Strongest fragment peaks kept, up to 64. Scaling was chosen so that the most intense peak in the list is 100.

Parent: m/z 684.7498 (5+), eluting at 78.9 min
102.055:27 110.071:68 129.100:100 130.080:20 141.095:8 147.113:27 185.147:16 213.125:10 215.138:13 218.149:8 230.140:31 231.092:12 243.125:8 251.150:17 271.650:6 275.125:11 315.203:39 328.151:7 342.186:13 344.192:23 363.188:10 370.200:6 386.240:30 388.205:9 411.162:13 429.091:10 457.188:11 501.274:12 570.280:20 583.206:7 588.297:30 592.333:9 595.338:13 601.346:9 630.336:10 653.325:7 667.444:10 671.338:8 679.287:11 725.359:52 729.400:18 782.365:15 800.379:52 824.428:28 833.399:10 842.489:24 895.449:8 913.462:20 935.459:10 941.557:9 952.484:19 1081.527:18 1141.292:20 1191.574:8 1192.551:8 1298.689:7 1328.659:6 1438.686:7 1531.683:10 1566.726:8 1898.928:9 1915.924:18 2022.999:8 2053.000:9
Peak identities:
y1 147.113
y2 218.149
y3 315.203
y4 386.240
y5 501.274
y6 588.297
y7 725.359
y7(2+) 363.188
y8 824.428
y9 952.484
y10 1081.527
y14 1566.726
y15(2+) 833.399
y17 1915.924
y18 2053.000
b3 344.192
b5 570.280
b6 671.338
b7 800.379
b8 913.462
y1-H2O 129.100
y9-NH3 935.459
y11-H2O 1191.574
y11-NH3 1192.551
b2-NH3 213.125
b6-H2O 653.325
b7-H2O 782.365
b8-H2O 895.449
internal LH 251.150
internal HH 275.125
internal PET 328.151
internal HSDA 411.162
imm. E 102.055
imm. H 110.071
Best match: TKNPETEIVEILHHLVQNN[+0.9840]QEQVHSDAPAK
ID confidence: 45%
Could also be: TKNPETEIVEILHHLVQN[+0.9840]NQEQVHSDAPAK (40%); TKNPETEIVEILHHLVQ[+0.9840]NNQEQVHSDAPAK (10%)

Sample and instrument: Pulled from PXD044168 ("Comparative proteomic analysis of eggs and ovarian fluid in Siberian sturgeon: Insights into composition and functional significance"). The analysed material came from Acipenser baerii. Digested with trypsin. Instrument for these spectra: Orbitrap Exploris 480.